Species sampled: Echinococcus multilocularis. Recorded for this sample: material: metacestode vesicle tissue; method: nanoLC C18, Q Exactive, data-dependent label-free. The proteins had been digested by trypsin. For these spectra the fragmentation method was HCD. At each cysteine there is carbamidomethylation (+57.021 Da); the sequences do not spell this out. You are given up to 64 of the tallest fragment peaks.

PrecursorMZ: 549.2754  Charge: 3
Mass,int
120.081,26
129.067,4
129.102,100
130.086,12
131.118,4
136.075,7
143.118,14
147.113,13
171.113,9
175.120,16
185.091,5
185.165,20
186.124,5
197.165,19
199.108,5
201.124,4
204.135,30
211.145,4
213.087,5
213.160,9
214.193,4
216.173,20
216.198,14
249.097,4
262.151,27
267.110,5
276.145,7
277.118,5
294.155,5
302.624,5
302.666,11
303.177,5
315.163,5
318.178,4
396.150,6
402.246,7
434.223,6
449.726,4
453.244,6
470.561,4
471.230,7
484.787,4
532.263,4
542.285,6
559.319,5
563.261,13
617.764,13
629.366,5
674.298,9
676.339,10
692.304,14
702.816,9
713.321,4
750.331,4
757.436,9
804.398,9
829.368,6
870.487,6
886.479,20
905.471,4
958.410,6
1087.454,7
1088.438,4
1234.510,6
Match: KIGLFEEHEETEGK
How sure: 0.99
Monoisotopic mass: 1644.7995 Da | Mass error: +2.9 ppm | Backbone bonds with an ion: 11 of 13 | Taxon: Echinococcus multilocularis
Peaks accounted for:
120.081: imm(F)
129.102: y1-H2O
130.086: y1-NH3
147.113: y1
186.124: y2-H2O
204.135: y2
214.193: a2
315.163: y3-H2O
318.178: internal GLF
396.150: internal EEH
434.223: y4
563.261: y5
617.764: y10²⁺
674.298: y11²⁺
692.304: y6
702.816: y12²⁺
713.321: b12-NH3²⁺
829.368: y7
958.410: y8
1087.454: y9
1234.510: y10